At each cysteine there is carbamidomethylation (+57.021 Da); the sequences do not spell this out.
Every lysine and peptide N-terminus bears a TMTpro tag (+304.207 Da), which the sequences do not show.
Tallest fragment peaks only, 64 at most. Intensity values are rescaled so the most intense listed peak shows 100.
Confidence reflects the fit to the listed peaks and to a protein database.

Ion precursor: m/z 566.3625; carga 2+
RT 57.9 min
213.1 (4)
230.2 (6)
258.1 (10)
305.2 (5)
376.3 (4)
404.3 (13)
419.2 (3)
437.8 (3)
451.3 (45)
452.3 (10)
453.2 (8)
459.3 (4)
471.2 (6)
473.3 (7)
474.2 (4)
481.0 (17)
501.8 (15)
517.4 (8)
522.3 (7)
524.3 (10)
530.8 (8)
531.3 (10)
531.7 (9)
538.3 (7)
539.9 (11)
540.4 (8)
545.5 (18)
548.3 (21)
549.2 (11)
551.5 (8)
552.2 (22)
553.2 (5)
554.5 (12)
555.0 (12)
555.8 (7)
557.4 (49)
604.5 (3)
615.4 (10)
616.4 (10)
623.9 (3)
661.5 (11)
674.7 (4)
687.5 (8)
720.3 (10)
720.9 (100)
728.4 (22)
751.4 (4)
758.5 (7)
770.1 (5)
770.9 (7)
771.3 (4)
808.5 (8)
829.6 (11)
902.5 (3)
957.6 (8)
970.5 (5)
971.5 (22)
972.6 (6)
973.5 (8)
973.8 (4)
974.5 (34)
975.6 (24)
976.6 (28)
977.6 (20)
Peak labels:
- y6, 615.4
- y7 +L, 728.4
- b1 +V, 404.3
- b2 +L, 517.4
- b3 +V, 616.4
- b4 +A, 687.5
- b5 +A, 758.5
- b6 +A, 829.6
- b7 +Q, 957.6
- a1, 376.3
- precursor-H2O²⁺, 557.4
First choice: VLVAAAQR - good
PTMs: only the fixed ones
Chemical formula: C44[13C]7H91N13[15N]2O13
Organism: Streptomyces formicae
Residues the ladder does not order: none

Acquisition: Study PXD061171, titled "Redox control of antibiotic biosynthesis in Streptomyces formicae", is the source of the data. Sample organism: Streptomyces formicae. The sample: material: whole-cell biomass; medium: SFM agar; time: 5 days growth. Enzyme: trypsin. These are CID spectra acquired on Orbitrap Eclipse. Expect fragment mass errors of up to 0.5 m/z.